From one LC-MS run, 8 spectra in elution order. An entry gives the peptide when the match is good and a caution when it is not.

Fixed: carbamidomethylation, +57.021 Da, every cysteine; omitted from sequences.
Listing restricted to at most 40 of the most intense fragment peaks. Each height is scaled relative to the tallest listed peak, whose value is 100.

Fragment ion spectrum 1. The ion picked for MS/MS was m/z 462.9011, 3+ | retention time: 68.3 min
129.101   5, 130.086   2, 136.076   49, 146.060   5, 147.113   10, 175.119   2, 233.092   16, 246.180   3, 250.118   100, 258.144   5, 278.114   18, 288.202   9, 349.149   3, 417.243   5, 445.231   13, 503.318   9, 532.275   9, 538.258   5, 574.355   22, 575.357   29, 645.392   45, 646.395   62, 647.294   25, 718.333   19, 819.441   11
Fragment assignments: 175.12 (y1 +R) | 288.20 (y2 +L) | 417.24 (y3 +E) | 532.28 (y4 +D) | 647.29 (y5 +D) | 718.33 (y6 +A) | 258.14 (b2 +EK) | 538.26 (b5-H2O)
Ranking:
#1 EKNPSLADDELR: fairly high, 95%
#2 EKNPSLADEDLR: very low, 5%
The fragments do not clearly separate these candidates.
Bonds covered: 7 of 11; Taxon: Pseudomonas putida

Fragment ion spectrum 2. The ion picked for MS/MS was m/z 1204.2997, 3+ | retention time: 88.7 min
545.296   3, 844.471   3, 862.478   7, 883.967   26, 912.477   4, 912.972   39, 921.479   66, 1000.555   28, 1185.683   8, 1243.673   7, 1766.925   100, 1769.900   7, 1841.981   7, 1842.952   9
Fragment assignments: none made
Ranking: none found

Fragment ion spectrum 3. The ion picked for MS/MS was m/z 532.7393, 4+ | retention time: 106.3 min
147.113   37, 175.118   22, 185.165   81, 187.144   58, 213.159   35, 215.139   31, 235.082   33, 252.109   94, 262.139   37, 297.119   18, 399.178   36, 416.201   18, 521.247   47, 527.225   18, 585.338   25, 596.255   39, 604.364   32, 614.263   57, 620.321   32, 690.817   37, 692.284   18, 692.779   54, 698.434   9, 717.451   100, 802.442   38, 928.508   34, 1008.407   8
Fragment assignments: 147.11 (y1 +K) | 262.14 (y2 +D) | 1008.41 (y8) | 252.11 (b2 +NH) | 399.18 (b3 +F) | 614.26 (b5 +QS) | 692.28 (y11-H2O++) | 692.78 (y11-NH3++) | 235.08 (b2-NH3) | 596.26 (b5-H2O)
Ranking:
#1 NHFQSLQQHWDANEMDK: fairly high, 90%
Bonds covered: 6 of 16; Taxon: Pseudomonas putida

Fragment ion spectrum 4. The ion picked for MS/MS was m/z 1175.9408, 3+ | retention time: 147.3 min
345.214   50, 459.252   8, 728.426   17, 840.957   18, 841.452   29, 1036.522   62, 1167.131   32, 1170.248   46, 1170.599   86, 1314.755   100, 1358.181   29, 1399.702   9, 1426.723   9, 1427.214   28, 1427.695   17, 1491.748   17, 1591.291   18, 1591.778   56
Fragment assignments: 345.21 (y3 +PTK) | 459.25 (y4 +N) | 728.43 (y7 +LGV) | 1358.18 (y25++) | 1426.72 (y26++ +H) | 1399.70 (b25++) | 1591.29 (b29++) | 1170.25 (precursor-NH3+++) | 1427.21 (y26++ 13C)
Ranking:
#1 GKLFVEHGQEIYNGQIIGLNSRDNDLGVNPTK: low, 55%

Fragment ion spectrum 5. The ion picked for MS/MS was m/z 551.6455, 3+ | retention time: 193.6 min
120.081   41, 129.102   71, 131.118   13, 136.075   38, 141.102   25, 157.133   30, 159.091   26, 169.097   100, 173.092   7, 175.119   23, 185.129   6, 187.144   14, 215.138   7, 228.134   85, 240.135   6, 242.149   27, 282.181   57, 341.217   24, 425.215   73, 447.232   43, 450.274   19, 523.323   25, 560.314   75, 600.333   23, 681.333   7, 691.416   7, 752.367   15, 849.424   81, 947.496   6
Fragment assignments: 681.33 (y5) | 752.37 (y6 +A) | 849.42 (y7 +P) | 425.22 (y7++) | 242.15 (b2 +LQ) | 523.32 (b5 +PAL) | 691.42 (b7 +PA) | 129.10 (y1-H2O) | 240.14 (internal-PAA) | 282.18 (internal-PAL) | 136.08 (imm. Y) | 159.09 (imm. W)
Ranking:
#1 LQPALPALPAAWYNK: fairly high, 90%
Bonds covered: 6 of 14; Taxon: Pseudomonas putida

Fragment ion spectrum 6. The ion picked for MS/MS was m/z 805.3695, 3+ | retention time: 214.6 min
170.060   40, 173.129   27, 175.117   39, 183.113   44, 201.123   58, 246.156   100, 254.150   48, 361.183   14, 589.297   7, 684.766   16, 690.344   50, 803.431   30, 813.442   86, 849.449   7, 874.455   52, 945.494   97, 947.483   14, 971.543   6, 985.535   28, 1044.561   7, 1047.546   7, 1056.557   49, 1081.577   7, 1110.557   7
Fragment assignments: none made
Ranking: unknown

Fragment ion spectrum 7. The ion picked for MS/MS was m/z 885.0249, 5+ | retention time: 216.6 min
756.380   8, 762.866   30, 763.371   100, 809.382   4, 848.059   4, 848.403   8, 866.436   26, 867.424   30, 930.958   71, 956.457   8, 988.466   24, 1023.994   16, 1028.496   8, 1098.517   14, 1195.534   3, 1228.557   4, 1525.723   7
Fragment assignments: none made
Ranking: not identified

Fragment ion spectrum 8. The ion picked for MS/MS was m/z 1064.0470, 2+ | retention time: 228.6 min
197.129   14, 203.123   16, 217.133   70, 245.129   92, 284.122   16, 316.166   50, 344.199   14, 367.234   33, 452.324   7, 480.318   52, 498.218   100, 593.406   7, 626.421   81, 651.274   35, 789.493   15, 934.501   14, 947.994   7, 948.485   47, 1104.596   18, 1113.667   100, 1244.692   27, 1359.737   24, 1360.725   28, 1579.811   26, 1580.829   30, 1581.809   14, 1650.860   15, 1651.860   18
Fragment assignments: none made
Ranking: no peptide assigned

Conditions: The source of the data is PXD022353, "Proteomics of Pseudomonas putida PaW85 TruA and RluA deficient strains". Sampled organism(s): Pseudomonas putida KT2440. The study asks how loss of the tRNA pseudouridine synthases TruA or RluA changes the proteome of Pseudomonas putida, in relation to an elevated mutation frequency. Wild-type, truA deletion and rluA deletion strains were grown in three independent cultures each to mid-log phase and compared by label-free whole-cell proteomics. Enzyme used for proteolysis: trypsin. Acquisition was done on LTQ Orbitrap XL.